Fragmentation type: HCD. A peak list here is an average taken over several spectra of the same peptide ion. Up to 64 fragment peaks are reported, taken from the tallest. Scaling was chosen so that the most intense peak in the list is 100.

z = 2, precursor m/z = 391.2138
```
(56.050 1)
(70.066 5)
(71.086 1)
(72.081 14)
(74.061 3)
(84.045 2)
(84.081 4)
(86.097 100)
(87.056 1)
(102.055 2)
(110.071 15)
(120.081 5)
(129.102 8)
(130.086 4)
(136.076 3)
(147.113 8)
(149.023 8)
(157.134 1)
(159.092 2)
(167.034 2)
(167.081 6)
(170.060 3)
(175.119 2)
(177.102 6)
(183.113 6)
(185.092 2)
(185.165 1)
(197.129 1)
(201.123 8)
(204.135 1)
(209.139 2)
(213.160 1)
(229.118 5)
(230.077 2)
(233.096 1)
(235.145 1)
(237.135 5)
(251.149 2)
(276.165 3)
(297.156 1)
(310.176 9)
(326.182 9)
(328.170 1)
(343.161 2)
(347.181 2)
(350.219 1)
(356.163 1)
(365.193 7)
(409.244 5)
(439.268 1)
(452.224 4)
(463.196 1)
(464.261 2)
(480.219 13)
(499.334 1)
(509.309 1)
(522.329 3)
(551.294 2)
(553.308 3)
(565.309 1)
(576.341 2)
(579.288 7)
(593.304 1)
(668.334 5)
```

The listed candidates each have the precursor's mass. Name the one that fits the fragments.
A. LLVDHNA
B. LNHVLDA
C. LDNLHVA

Answer C: LDNLHVA. A count of matched b and y ions gives 1 for A, 3 for B and 8 for C.

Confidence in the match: 99%
Fragment ions: 86.10 immonium L/I, 110.07 immonium H, 72.08 immonium V, 480.22 internal DNLH, 326.18 y3, 201.12 a2, 365.19 internal NLH, 237.14 internal HV, 229.12 b2, 668.33 y6, 553.31 y5, 251.15 internal LH, 464.26 internal NLHV, 230.08 internal DN, 343.16 b3, 209.14 internal HV-CO, 297.16 b5^2+, 87.06 immonium N, 439.27 y4, 565.31 a5, 593.30 b5, 350.22 internal LHV